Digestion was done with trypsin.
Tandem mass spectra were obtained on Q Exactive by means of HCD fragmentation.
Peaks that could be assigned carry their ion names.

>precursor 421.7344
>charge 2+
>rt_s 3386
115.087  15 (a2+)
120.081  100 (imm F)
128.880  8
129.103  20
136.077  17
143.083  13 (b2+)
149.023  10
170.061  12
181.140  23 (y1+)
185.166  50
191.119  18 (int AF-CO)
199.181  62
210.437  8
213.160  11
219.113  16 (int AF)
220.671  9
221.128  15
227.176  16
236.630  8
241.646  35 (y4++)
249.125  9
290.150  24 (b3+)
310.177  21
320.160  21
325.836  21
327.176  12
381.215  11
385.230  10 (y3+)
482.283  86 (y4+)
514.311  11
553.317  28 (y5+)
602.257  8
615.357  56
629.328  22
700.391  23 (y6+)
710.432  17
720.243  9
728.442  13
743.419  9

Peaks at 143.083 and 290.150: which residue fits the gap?
The two peaks differ by 147.067; this matches phenylalanine (F), residue mass 147.068.

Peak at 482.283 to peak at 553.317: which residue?
The spacing of 71.034 matches alanine (A), whose residue mass is 71.037.

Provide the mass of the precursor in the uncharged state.
841.454 Da; that is (m/z − 1.00728) times 2.

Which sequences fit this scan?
{"AAFAPFGR(+6)": "secure"}

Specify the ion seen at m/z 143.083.
m/z 143.083 is labelled b2+, which refers to the first 2 residues (AA), charge 1+.

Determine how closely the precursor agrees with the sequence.
Referenced to the computed m/z of 421.7344, the error is +0.1 ppm.

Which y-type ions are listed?
y1, y3, y4, y5 and y6.

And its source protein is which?
Cytotoxic granule associated RNA binding protein TIA1 (TIA1, P31483), residues 124 to 131.